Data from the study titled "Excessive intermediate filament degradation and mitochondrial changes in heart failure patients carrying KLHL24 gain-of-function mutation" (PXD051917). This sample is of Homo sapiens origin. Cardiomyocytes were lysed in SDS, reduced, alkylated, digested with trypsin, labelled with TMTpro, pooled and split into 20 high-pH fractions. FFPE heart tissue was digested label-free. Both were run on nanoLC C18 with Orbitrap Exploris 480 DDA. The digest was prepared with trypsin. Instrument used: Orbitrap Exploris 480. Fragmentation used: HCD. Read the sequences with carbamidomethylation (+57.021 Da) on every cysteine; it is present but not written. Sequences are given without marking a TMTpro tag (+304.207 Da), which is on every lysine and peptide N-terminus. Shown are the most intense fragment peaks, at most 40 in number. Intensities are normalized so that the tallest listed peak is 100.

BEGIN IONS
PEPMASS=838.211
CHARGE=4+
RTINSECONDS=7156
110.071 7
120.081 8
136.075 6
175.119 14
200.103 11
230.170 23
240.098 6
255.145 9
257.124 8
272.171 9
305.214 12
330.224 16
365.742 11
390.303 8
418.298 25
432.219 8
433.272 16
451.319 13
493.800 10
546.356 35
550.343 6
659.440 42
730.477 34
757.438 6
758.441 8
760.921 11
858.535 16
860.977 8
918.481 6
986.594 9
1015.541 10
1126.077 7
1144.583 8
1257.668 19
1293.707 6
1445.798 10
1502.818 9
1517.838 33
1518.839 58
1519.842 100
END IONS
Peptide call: QLLAQQLGAESADSIGAVLNSKDEQR
Confidence: 0.99
PTMs: only the fixed ones; Monoisotopic mass: 3348.8134 Da; Explained intensity: 36%; Cleavages seen: 12 of 25; Source protein: N(6)-adenosine-methyltransferase non-catalytic subunit METTL14 (METTL14, Q9HCE5); Observed mass: 3348.815 Da; Residues the ladder does not order: G8-D13, S14-I15, G16-V18, L19-D23, E24-Q25
Annotated peaks: y1 = 175.119, y3 = 432.219, y8 = 1293.707, y11^2 = 760.921, y13^2 = 860.977, y19^2 = 1126.077, b1 = 433.272, b2 = 546.356, b3 = 659.440, b4 = 730.477, b5 = 858.535, b6 = 986.594, y10-18 = 1445.798, y11-18 = 1502.818, tag ion = 305.214